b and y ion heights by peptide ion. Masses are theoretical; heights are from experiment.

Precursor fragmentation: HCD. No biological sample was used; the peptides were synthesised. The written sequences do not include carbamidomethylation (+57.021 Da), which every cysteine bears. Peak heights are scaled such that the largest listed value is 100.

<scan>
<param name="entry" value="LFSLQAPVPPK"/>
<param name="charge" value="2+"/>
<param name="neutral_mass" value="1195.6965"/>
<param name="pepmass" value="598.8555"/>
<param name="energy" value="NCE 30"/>
<peak_list>
<peak m_z="147.113" I="3.0" ion="y1"/>
<peak m_z="244.166" I="12.0" ion="y2"/>
<peak m_z="261.160" I="31.0" ion="b2"/>
<peak m_z="341.218" I="99.0" ion="y3"/>
<peak m_z="348.192" I="15.0" ion="b3"/>
<peak m_z="425.263" I="1.0" ion="y8^2+"/>
<peak m_z="440.287" I="2.0" ion="y4"/>
<peak m_z="461.276" I="2.0" ion="b4"/>
<peak m_z="537.340" I="16.0" ion="y5"/>
<peak m_z="542.313" I="3.0" ion="y10^2+"/>
<peak m_z="589.334" I="2.0" ion="b5"/>
<peak m_z="608.377" I="23.0" ion="y6"/>
<peak m_z="660.372" I="3.0" ion="b6"/>
<peak m_z="736.435" I="27.0" ion="y7"/>
<peak m_z="757.424" I="1.0" ion="b7"/>
<peak m_z="849.519" I="18.0" ion="y8"/>
<peak m_z="856.493" I="4.0" ion="b8"/>
<peak m_z="936.551" I="100.0" ion="y9"/>
<peak m_z="1083.620" I="11.0" ion="y10"/>
</peak_list>
</scan>

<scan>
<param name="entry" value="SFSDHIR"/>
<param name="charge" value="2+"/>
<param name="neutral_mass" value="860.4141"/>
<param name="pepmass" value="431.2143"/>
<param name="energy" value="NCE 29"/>
<peak_list>
<peak m_z="175.119" I="12.0" ion="y1"/>
<peak m_z="235.108" I="16.0" ion="b2"/>
<peak m_z="270.648" I="3.0" ion="y4^2+"/>
<peak m_z="288.203" I="6.0" ion="y2"/>
<peak m_z="314.164" I="17.0" ion="y5^2+"/>
<peak m_z="387.698" I="15.0" ion="y6^2+"/>
<peak m_z="425.262" I="33.0" ion="y3"/>
<peak m_z="540.289" I="15.0" ion="y4"/>
<peak m_z="574.226" I="1.0" ion="b5"/>
<peak m_z="627.321" I="100.0" ion="y5"/>
<peak m_z="774.389" I="5.0" ion="y6"/>
</peak_list>
</scan>

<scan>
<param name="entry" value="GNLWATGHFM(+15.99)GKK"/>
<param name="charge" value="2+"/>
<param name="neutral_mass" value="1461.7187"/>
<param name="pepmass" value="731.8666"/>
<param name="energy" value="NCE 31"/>
<peak_list>
<peak m_z="147.113" I="35.0" ion="y1"/>
<peak m_z="172.072" I="78.0" ion="b2"/>
<peak m_z="285.156" I="91.0" ion="b3"/>
<peak m_z="332.229" I="10.0" ion="y3"/>
<peak m_z="471.235" I="24.0" ion="b4"/>
<peak m_z="542.272" I="22.0" ion="b5"/>
<peak m_z="589.792" I="39.0" ion="y10^2+"/>
<peak m_z="626.333" I="18.0" ion="y5"/>
<peak m_z="646.334" I="29.0" ion="y11^2+"/>
<peak m_z="703.356" I="12.0" ion="y12^2+"/>
<peak m_z="763.392" I="14.0" ion="y6"/>
<peak m_z="820.413" I="33.0" ion="y7"/>
<peak m_z="837.400" I="10.0" ion="b8"/>
<peak m_z="921.461" I="57.0" ion="y8"/>
<peak m_z="992.498" I="100.0" ion="y9"/>
<peak m_z="1178.578" I="42.0" ion="y10"/>
</peak_list>
</scan>

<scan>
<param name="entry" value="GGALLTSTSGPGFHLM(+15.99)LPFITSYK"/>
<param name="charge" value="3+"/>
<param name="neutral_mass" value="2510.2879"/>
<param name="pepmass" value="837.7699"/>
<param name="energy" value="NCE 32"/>
<peak_list>
<peak m_z="115.050" I="3.0" ion="b2"/>
<peak m_z="147.113" I="24.0" ion="y1"/>
<peak m_z="186.087" I="79.0" ion="b3"/>
<peak m_z="299.171" I="100.0" ion="b4"/>
<peak m_z="310.176" I="32.0" ion="y2"/>
<peak m_z="397.208" I="37.0" ion="y3"/>
<peak m_z="412.255" I="20.0" ion="b5"/>
<peak m_z="498.256" I="56.0" ion="y4"/>
<peak m_z="513.303" I="8.0" ion="b6"/>
<peak m_z="600.335" I="4.0" ion="b7"/>
<peak m_z="611.340" I="13.0" ion="y5"/>
<peak m_z="683.365" I="16.0" ion="y11^2+"/>
<peak m_z="756.900" I="4.0" ion="y12^2+"/>
<peak m_z="758.408" I="7.0" ion="y6"/>
<peak m_z="785.410" I="4.0" ion="y13^2+"/>
<peak m_z="788.415" I="4.0" ion="b9"/>
<peak m_z="833.937" I="30.0" ion="y14^2+"/>
<peak m_z="855.461" I="53.0" ion="y7"/>
<peak m_z="862.447" I="40.0" ion="y15^2+"/>
<peak m_z="905.963" I="32.0" ion="y16^2+"/>
<peak m_z="950.985" I="3.0" ion="b19^2+"/>
<peak m_z="956.487" I="28.0" ion="y17^2+"/>
<peak m_z="1000.003" I="45.0" ion="y18^2+"/>
<peak m_z="1050.527" I="72.0" ion="y19^2+"/>
<peak m_z="1107.069" I="23.0" ion="y20^2+"/>
<peak m_z="1115.581" I="13.0" ion="y9"/>
<peak m_z="1163.611" I="3.0" ion="y21^2+"/>
<peak m_z="1227.641" I="4.0" ion="y23^2+"/>
<peak m_z="1228.665" I="16.0" ion="y10"/>
<peak m_z="1365.724" I="11.0" ion="y11"/>
</peak_list>
</scan>

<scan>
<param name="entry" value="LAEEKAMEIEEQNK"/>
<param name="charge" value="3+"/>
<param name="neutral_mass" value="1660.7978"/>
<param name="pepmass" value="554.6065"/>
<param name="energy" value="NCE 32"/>
<peak_list>
<peak m_z="147.113" I="11.0" ion="y1"/>
<peak m_z="185.128" I="62.0" ion="b2"/>
<peak m_z="261.156" I="40.0" ion="y2"/>
<peak m_z="314.171" I="6.0" ion="b3"/>
<peak m_z="380.695" I="3.0" ion="y6^2+"/>
<peak m_z="387.197" I="6.0" ion="b7^2+"/>
<peak m_z="389.214" I="18.0" ion="y3"/>
<peak m_z="443.214" I="3.0" ion="b4"/>
<peak m_z="445.217" I="3.0" ion="y7^2+"/>
<peak m_z="451.718" I="3.0" ion="b8^2+"/>
<peak m_z="518.257" I="43.0" ion="y4"/>
<peak m_z="610.303" I="40.0" ion="y10^2+"/>
<peak m_z="642.346" I="12.0" ion="b6"/>
<peak m_z="647.299" I="93.0" ion="y5"/>
<peak m_z="674.824" I="23.0" ion="y11^2+"/>
<peak m_z="739.346" I="33.0" ion="y12^2+"/>
<peak m_z="760.384" I="53.0" ion="y6"/>
<peak m_z="773.386" I="9.0" ion="b7"/>
<peak m_z="774.864" I="100.0" ion="y13^2+"/>
<peak m_z="889.426" I="43.0" ion="y7"/>
<peak m_z="902.429" I="42.0" ion="b8"/>
<peak m_z="1015.513" I="3.0" ion="b9"/>
<peak m_z="1020.467" I="51.0" ion="y8"/>
<peak m_z="1091.504" I="68.0" ion="y9"/>
<peak m_z="1219.599" I="9.0" ion="y10"/>
</peak_list>
</scan>

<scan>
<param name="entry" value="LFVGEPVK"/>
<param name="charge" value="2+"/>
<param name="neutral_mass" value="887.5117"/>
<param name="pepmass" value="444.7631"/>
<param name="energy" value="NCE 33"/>
<peak_list>
<peak m_z="147.113" I="16.0" ion="y1"/>
<peak m_z="246.181" I="5.0" ion="y2"/>
<peak m_z="261.160" I="30.0" ion="b2"/>
<peak m_z="343.234" I="92.0" ion="y3"/>
<peak m_z="472.277" I="4.0" ion="y4"/>
<peak m_z="529.298" I="47.0" ion="y5"/>
<peak m_z="628.366" I="100.0" ion="y6"/>
<peak m_z="775.435" I="30.0" ion="y7"/>
</peak_list>
</scan>

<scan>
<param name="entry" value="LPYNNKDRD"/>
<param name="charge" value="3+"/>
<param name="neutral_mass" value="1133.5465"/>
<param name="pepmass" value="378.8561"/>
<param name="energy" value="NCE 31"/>
<peak_list>
<peak m_z="290.146" I="41.0" ion="y2"/>
<peak m_z="381.180" I="23.0" ion="y6^2+"/>
<peak m_z="405.173" I="26.0" ion="y3"/>
<peak m_z="462.712" I="33.0" ion="y7^2+"/>
<peak m_z="511.239" I="41.0" ion="y8^2+"/>
<peak m_z="533.268" I="18.0" ion="y4"/>
<peak m_z="647.311" I="46.0" ion="y5"/>
<peak m_z="761.354" I="100.0" ion="y6"/>
<peak m_z="924.417" I="72.0" ion="y7"/>
</peak_list>
</scan>